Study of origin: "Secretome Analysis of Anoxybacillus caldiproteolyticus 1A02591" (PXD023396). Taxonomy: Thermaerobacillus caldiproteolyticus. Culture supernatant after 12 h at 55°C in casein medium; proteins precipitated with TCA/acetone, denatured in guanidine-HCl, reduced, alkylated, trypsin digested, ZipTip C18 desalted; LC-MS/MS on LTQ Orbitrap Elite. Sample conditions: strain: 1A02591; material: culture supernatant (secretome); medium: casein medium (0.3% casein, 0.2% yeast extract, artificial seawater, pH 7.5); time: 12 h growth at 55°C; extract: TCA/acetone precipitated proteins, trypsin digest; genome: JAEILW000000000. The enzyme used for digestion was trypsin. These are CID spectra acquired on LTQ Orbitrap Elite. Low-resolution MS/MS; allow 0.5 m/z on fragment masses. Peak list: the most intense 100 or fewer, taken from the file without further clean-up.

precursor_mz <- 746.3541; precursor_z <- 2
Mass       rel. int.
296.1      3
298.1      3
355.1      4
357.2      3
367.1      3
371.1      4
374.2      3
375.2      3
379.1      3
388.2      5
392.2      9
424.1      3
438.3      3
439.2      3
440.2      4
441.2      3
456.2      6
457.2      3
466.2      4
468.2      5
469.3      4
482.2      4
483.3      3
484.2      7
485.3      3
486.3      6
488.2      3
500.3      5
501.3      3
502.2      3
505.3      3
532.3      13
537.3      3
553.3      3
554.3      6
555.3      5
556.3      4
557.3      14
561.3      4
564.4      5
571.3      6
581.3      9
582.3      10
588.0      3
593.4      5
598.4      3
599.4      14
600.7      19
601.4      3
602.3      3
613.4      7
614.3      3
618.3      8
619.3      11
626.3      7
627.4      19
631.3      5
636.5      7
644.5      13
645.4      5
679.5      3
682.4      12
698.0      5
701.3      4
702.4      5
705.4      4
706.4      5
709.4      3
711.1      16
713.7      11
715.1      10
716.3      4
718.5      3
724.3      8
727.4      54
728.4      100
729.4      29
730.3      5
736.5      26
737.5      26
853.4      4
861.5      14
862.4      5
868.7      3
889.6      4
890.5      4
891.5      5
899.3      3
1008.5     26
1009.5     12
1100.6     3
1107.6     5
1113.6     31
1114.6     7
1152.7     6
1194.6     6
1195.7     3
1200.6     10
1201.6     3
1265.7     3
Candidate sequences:
  APESVFNQNIC(cam)GR, 99%
Formula: C62H98N20O21S
Monoisotopic mass: 1490.6936 Da
Mass error: +0.0 ppm
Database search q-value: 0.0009
Protein: S1 motif domain-containing protein (HNR31_001659, A0A7V9Z6M9)
Order not fixed by the main ion series: P2-E3, N7-Q8, C11-R13
Peak labels:
m/z 298.1: b3
m/z 357.2: a4
m/z 367.1: b4-H2O
m/z 375.2: y3-NH3
m/z 392.2: y3
m/z 456.2: a5
m/z 484.2: b5
m/z 505.3: y4
m/z 613.4: b6-H2O
m/z 614.3: b6-H2O M+1
m/z 619.3: y5
m/z 631.3: b6
m/z 711.1: y12²⁺
m/z 727.4: b7-H2O
m/z 728.4: b7-NH3
m/z 729.4: b7-NH3 M+1
m/z 861.5: y7
m/z 862.4: y7 M+1
m/z 1008.5: y8
m/z 1009.5: y8 M+1
m/z 1100.6: b10
m/z 1107.6: y9
m/z 1194.6: y10
m/z 1195.7: y10 M+1